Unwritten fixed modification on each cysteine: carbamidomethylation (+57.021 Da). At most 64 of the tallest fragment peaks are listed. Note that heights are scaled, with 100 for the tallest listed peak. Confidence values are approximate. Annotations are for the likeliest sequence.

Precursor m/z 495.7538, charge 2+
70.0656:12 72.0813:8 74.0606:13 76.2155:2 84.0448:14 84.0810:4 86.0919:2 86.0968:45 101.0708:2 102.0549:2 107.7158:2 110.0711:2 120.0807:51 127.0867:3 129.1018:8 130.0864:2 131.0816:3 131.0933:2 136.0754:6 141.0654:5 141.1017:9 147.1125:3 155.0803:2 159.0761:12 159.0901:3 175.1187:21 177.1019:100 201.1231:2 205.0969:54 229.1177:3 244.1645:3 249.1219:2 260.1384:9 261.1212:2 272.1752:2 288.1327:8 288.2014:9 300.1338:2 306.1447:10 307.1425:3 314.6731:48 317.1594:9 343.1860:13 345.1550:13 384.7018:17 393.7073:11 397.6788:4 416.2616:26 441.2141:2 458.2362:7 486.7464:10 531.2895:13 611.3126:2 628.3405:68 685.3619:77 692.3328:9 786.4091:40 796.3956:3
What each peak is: {"Imm-P": 70.0656, "Imm-T": 74.0606, "Imm-Q-NH3": 84.0448, "Imm-L/I": 86.0968, "Imm-Q": 101.0708, "Imm-F": 120.0807, "int(GP-CO)": 127.0867, "int(TG-CO)": 131.0816, "int(TG-H2O)": 141.0654, "int(GP)": 155.0803, "int(TG)": 159.0761, "y1": 175.1187, "a2": 177.1019, "b2": 205.0969, "int(FT)": 249.1219, "b3-H2O": 288.1327, "y2": 288.2014, "b3": 306.1447, "y5^2": 314.6731, "y6^2": 343.1860, "b4-H2O": 345.1550, "y7-H2O^2": 384.7018, "y7^2": 393.7073, "y3": 416.2616, "y8-H2O^2": 458.2362, "precursor-H2O^2": 486.7464, "y4": 531.2895, "y5-NH3": 611.3126, "y5": 628.3405, "y6": 685.3619, "y7": 786.4091}
Sequences that fit:
- GFTGPDQLR, 99%
PTMs: none | Precursor mass error: +0.0 ppm | Intensity explained: 87% | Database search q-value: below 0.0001

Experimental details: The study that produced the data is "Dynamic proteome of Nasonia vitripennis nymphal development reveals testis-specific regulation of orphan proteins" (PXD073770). Taxon: Nasonia vitripennis. Proteins were digested with trypsin. Note that the instrument was Q Exactive HF.